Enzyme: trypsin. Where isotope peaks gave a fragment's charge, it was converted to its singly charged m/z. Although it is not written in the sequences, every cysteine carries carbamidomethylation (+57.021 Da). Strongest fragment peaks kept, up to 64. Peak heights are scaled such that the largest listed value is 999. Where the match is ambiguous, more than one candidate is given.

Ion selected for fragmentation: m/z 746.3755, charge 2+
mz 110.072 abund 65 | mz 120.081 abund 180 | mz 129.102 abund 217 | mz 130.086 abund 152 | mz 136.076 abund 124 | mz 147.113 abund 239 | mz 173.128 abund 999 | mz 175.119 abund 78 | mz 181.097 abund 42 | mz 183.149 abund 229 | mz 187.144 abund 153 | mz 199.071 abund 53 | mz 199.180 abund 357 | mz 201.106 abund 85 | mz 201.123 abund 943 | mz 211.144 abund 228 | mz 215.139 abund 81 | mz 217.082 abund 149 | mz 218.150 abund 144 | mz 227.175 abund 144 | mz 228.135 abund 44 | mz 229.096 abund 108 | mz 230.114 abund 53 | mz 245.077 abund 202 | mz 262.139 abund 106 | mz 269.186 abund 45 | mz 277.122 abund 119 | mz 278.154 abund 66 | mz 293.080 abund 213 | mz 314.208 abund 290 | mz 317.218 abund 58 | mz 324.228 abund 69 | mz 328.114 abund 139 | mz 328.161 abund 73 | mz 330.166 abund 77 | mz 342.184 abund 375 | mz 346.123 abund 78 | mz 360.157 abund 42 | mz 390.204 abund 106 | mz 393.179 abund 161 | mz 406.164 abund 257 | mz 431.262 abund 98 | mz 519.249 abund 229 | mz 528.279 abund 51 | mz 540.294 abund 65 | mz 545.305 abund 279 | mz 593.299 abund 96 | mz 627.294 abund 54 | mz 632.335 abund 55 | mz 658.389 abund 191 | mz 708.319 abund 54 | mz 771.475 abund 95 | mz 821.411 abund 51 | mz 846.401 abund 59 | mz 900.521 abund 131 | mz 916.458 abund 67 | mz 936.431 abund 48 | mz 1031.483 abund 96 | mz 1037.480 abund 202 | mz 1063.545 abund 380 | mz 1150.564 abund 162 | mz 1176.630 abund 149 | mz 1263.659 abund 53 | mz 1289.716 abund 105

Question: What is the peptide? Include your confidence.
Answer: MPIITDIDSIMDK
ID confidence: secure, 99%

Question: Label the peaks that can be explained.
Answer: 129.102 = y1-H2O+; 130.086 = y1-NH3+; 147.113 = y1+; 201.106 = a2+; 229.096 = b2+; 262.139 = y2+; 324.228 = internal PII; 330.166 = internal ITD; 342.184 = b3+; 360.157 = internal IMD; 393.179 = y3+; 519.249 = y9++; 593.299 = y5+; 632.335 = y11++; 708.319 = y6+; 821.411 = y7+; 936.431 = y8+; 1037.480 = y9+; 1150.564 = y10+; 1263.659 = y11+